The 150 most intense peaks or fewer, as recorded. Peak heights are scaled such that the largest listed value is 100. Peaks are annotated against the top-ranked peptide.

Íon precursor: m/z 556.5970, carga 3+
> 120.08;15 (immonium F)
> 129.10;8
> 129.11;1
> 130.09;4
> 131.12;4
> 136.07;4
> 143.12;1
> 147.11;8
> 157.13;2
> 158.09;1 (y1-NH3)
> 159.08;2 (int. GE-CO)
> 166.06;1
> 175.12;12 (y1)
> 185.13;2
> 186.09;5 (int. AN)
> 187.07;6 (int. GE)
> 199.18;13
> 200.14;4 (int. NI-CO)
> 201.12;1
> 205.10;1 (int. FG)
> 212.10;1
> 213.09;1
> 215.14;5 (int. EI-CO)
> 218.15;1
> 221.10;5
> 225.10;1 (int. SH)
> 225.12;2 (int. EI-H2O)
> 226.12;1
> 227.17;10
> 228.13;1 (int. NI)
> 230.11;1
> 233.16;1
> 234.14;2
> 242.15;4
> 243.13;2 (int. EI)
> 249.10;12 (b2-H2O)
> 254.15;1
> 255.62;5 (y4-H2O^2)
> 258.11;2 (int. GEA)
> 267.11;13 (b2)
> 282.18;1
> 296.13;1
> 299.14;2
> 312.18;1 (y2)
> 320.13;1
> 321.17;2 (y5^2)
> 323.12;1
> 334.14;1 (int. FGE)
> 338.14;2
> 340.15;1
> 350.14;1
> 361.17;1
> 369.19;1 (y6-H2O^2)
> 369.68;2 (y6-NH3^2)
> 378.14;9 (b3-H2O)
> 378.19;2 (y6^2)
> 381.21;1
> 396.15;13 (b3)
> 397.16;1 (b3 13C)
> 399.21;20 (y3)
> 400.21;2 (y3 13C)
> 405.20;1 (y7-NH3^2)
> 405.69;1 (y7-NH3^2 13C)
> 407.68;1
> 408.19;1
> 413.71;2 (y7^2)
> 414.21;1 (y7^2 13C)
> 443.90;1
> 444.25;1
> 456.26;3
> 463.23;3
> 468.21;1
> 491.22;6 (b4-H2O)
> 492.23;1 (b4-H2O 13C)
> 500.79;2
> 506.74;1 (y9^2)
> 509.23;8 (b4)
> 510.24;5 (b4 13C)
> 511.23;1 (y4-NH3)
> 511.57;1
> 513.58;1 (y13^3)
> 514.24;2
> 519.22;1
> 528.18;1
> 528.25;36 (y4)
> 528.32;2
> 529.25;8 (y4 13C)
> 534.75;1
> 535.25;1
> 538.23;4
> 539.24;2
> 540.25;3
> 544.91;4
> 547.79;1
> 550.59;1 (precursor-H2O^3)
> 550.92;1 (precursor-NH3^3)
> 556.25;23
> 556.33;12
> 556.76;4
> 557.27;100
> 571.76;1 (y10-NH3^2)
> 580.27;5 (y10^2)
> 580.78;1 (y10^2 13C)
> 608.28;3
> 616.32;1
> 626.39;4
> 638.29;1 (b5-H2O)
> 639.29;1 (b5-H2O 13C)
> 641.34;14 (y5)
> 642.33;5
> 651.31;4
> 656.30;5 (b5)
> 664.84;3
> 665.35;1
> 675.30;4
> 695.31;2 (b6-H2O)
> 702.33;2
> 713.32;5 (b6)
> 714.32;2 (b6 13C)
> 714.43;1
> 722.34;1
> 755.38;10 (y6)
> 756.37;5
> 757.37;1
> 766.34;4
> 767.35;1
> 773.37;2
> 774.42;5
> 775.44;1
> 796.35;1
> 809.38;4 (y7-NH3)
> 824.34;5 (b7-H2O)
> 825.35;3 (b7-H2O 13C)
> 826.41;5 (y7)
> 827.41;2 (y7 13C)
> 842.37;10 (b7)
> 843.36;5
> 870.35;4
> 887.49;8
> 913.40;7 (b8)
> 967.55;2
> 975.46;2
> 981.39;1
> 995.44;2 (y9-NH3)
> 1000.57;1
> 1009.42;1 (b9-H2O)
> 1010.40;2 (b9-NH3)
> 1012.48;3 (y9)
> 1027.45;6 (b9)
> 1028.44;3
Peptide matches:
  EHEIFGEANIESHR (very strong, 99%)
PTMs: none; Chemical formula: C71H106N22O25; Calculated mass: 1666.7699 Da; Intensity explained: 48%; Cleavages seen: 13 of 13; Protein match: Transcriptional regulator, GntR family (Pden_4265, A1B9Y5); Protein positions: 199-212; Organism: Paracoccus denitrificans; Measured neutral mass: 1666.769 Da; Order not fixed by the main ion series: none

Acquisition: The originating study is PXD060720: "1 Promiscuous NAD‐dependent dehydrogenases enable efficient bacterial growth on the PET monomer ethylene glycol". Sample origin: Paracoccus denitrificans SD1. The sample: material: cells. Cleavage enzyme: trypsin. Setup: Orbitrap Exploris 480, HCD.